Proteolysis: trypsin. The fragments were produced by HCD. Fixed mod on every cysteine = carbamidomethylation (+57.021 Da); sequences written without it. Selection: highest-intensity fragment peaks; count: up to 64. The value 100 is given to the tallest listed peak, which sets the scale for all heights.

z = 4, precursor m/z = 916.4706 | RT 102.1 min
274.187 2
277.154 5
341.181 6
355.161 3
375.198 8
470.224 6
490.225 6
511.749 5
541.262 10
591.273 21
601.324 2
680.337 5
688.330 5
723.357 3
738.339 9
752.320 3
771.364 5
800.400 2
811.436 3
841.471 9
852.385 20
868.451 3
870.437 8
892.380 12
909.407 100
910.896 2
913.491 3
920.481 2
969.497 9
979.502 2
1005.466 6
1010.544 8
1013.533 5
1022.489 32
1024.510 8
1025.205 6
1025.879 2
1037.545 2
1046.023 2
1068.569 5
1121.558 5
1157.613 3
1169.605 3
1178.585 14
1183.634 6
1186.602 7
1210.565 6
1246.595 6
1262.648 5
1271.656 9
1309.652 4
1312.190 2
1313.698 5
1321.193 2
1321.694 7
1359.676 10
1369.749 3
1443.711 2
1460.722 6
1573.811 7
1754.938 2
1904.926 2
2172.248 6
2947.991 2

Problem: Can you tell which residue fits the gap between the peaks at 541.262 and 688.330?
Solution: Spacing 147.068 -> phenylalanine (F), residue mass 147.068.

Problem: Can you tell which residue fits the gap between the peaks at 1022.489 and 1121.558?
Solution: A residue mass of 99.068, that of valine (V), matches the observed gap of 99.069.

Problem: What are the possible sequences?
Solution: [Acetyl]-ANLEAFTVDKDITLTNDKPATAIGVIGNFTDAER 99%

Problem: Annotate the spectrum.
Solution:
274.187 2 ?
277.154 5 ?
341.181 6 b3
355.161 3 ?
375.198 8 y3
470.224 6 b4
490.225 6 y4
511.749 5 y9(2+)
541.262 10 b5
591.273 21 y5
601.324 2 ?
680.337 5 b12(2+)
688.330 5 b6
723.357 3 ?
738.339 9 y6
752.320 3 ?
771.364 5 b7-H2O
800.400 2 ?
811.436 3 ?
841.471 9 ?
852.385 20 y7
868.451 3 ?
870.437 8 b8-H2O
892.380 12 y8-NH3
909.407 100 y8
910.896 2 ?
913.491 3 ?
920.481 2 ?
969.497 9 ?
979.502 2 ?
1005.466 6 y9-NH3
1010.544 8 ?
1013.533 5 ?
1022.489 32 y9
1024.510 8 ?
1025.205 6 ?
1025.879 2 ?
1037.545 2 ?
1046.023 2 ?
1068.569 5 ?
1121.558 5 y10
1157.613 3 ?
1169.605 3 ?
1178.585 14 y11
1183.634 6 ?
1186.602 7 b22(2+)
1210.565 6 ?
1246.595 6 b11
1262.648 5 b24-H2O(2+)
1271.656 9 b24(2+)
1309.652 4 ?
1312.190 2 b25-H2O(2+)
1313.698 5 ?
1321.193 2 b25(2+)
1321.694 7 y25-H2O(2+)
1359.676 10 b12
1369.749 3 ?
1443.711 2 b13-NH3
1460.722 6 b13
1573.811 7 b14
1754.938 2 ?
1904.926 2 ?
2172.248 6 ?
2947.991 2 ?

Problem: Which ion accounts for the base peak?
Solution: The ion y8 gives the peak at m/z 909.407; it corresponds to the last 8 residues (GNFTDAER), charge 1+.

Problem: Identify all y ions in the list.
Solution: y3, y4, y5, y6, y7, y8, y9, y10 and y11.